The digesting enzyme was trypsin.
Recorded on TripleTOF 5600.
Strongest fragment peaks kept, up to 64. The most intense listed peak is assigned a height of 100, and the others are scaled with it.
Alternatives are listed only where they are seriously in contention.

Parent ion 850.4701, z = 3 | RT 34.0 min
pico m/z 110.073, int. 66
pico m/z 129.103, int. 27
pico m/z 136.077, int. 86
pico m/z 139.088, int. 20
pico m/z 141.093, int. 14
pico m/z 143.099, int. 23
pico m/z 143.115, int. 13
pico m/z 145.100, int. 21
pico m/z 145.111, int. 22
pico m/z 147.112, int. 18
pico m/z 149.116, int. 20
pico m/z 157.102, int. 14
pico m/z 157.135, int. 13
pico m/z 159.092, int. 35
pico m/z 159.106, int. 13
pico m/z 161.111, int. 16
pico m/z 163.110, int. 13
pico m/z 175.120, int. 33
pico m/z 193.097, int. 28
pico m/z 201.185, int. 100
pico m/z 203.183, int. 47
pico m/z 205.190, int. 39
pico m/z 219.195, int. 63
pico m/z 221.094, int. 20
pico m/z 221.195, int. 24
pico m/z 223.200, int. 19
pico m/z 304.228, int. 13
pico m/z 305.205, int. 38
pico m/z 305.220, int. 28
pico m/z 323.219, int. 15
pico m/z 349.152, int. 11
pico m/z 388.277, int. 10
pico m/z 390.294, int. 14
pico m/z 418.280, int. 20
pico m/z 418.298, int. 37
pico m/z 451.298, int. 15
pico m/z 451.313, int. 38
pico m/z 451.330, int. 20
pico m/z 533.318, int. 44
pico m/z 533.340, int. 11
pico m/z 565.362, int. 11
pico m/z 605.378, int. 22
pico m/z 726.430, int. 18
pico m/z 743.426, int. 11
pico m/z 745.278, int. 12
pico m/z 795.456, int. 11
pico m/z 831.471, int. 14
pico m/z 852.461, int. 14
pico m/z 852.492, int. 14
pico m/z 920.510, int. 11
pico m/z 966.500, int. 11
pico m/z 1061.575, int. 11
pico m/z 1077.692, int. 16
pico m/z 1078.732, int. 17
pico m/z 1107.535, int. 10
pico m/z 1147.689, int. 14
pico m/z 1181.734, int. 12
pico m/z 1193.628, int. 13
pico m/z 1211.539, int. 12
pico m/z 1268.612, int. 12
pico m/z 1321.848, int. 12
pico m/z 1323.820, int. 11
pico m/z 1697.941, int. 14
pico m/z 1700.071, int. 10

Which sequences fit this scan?
1. (itraq8)-IDK(itraq8)LMIEMDGTENK(itraq8)	99%

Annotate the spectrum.
533.318 b2 | 451.313 y1 | 418.298 b1 | 605.378 b5++ | 726.430 b7++ | 390.294 a1 | 1697.941 b9 | 852.461 y5 | 565.362 y2 | 795.456 y4

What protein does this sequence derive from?
phosphopyruvate hydratase (ENO1, A0ABI8AHC4), residues 90 to 103.

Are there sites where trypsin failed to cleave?
Yes, 1; the enzyme did not cut after K3.